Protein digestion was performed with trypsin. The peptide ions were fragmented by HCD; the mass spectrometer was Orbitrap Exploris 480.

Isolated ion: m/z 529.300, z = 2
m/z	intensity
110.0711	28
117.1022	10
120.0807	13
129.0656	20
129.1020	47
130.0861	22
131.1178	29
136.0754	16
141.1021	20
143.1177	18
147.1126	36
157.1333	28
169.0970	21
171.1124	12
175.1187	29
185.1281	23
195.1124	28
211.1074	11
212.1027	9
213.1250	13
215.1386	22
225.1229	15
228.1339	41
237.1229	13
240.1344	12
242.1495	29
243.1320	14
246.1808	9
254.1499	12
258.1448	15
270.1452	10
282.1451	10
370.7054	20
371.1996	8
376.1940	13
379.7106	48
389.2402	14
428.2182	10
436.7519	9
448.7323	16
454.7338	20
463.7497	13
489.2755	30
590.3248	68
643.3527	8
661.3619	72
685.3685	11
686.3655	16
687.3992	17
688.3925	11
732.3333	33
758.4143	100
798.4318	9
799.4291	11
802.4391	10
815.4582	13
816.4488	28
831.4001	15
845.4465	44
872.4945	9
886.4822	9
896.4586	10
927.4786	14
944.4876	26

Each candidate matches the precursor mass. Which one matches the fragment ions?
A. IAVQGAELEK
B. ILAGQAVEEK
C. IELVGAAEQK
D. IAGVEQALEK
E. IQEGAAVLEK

Candidate E.

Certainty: confident
Marked peaks:
* 129.1020 = y1-H2O
* 147.1126 = y1
* 242.1495 = b2
* 816.4488 = y8
* 944.4876 = y9
* 130.0861 = y1-NH3
* 687.3992 = y7
* 258.1448 = y2-H2O
* 225.1229 = b2-NH3
* 389.2402 = y3
* 927.4786 = y9-NH3
* 463.7497 = y9-H2O 2+
* 799.4291 = y8-NH3
* 428.2182 = b4
* 798.4318 = y8-H2O
* 371.1996 = b3